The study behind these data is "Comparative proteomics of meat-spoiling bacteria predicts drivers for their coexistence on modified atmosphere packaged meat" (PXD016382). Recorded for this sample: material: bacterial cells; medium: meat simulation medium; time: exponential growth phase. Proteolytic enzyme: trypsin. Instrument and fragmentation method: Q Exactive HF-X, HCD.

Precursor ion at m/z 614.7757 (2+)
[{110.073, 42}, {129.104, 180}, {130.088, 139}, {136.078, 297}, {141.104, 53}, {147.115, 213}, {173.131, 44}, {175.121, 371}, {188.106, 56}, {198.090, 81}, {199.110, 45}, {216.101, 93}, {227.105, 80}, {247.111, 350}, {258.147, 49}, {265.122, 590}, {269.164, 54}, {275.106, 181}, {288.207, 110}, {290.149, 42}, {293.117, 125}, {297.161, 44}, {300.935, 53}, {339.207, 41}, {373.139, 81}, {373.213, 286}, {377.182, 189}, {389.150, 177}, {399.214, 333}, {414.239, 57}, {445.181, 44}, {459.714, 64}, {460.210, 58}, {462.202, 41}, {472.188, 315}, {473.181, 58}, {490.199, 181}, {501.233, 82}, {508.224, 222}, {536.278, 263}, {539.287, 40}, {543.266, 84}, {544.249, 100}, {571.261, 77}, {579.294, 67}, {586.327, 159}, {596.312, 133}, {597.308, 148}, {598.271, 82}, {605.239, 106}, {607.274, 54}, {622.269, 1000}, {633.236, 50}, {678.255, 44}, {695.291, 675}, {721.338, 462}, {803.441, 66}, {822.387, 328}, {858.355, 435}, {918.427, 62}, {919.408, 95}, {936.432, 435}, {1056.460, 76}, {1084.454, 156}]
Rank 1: EYNTVNMSDR
Estimated probability: 0.99
Runners-up: none
Bonds covered: 8 of 9
Measured neutral mass: 1227.537 Da
Ion assignments: 622.269 (y5+), 265.122 (a2+), 721.338 (y6+), 936.432 (y8+), 175.121 (y1+), 822.387 (y7+), 136.078 (Y immonium), 508.224 (y4+), 377.182 (y3+), 275.106 (b2-H2O+), 490.199 (b4-H2O+), 389.150 (b3-H2O+), 293.117 (b2+), 605.239 (y5-NH3+), 919.408 (y8-NH3+), 216.101 (int(NT)), 198.090 (int(NT-H2O)), 459.714 (y8-H2O++), 918.427 (y8-H2O+), 460.210 (y8-NH3++), 188.106 (int(NT-CO)), 607.274 (b5+), 290.149 (y2+)